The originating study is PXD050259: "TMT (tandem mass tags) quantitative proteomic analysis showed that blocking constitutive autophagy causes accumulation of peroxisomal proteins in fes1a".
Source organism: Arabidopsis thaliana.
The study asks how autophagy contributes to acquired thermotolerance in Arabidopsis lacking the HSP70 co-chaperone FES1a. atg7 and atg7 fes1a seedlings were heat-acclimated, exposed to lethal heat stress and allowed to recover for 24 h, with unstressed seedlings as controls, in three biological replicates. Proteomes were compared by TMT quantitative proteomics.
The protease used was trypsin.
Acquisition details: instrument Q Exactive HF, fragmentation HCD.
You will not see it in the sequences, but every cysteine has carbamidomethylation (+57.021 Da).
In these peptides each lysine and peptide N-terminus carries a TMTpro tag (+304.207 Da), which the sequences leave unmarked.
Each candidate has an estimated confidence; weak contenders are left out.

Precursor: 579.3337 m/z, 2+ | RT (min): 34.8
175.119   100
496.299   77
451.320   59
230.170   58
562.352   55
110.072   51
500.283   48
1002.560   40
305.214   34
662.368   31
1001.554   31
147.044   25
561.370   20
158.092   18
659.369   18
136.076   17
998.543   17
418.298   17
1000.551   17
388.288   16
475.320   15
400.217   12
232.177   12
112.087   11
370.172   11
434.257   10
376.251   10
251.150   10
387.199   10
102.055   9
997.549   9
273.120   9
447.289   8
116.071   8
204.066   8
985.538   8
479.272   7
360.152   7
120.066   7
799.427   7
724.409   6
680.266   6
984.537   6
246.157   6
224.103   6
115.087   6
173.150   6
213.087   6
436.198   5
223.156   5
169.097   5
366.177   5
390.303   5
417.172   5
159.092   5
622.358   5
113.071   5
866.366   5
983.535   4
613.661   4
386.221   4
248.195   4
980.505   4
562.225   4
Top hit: ELDHLAR
How sure: 95%
Modifications: only the fixed ones | Elemental formula: C44[13C]7H85N13[15N]2O15 | Monoisotopic mass: 1156.6525 Da | Precursor error: +0.3 ppm | Share of listed intensity explained: 36% | Backbone bonds with an ion: 5 of 6 | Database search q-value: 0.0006
Marked peaks: 175.119 (y1), 246.157 (y2), 496.299 (y4), 724.409 (y6), 434.257 (b1), 662.368 (b3), 799.427 (b4), 400.217 (b4^2+), 158.092 (y1-NH3), 479.272 (y4-NH3), 366.177 (int(LDH)), 102.055 (Imm-E), 110.072 (Imm-H), 112.087 (Imm-R-NH3), 305.214 (tag ion)
Apparently also in the isolation window: LGM(ox)SCSVEDCTR [z=3] - 436.198 (y3), 475.320 (b2), 622.358 (b3), 680.266 (y5), 866.366 (y7)